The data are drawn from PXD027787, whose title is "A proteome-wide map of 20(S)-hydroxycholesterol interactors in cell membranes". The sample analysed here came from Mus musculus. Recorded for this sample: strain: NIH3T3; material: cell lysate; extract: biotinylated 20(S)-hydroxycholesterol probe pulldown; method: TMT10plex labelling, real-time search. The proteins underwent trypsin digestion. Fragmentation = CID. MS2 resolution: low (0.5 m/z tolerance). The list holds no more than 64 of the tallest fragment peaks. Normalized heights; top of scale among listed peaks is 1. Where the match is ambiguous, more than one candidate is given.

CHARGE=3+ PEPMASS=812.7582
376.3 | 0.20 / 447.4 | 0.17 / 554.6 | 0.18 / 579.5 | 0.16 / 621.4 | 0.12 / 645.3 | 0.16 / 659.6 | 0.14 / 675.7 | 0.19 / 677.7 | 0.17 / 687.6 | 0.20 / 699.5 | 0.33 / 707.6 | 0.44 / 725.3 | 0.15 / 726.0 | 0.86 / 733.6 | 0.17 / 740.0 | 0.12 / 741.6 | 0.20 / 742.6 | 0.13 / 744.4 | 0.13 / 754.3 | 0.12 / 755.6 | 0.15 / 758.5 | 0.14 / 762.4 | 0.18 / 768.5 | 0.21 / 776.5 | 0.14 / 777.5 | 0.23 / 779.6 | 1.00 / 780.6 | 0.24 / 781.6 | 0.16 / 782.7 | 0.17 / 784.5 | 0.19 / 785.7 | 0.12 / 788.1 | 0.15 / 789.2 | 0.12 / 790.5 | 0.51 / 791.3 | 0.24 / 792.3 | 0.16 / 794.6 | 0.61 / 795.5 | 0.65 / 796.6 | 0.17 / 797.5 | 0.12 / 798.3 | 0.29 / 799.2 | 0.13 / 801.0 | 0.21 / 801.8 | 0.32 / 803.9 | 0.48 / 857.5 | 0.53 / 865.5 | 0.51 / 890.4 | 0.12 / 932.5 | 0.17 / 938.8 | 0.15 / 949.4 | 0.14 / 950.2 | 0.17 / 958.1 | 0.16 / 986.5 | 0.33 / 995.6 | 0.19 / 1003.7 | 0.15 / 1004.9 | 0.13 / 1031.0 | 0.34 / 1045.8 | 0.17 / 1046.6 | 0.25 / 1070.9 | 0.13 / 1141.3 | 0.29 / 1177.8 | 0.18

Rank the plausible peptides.
[TMT6plex]-DWNPDEPRDFIDAFLK[TMT6plex] - 98%

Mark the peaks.
376.3 is y1+, 707.6 is y4+, 677.7 is y9++, 726.0 is y10++, 790.5 is y11++, 1046.6 is y15++, 645.3 is b3+, 857.5 is b5+, 986.5 is b6+, 865.5 is b12++, 1031.0 is b15++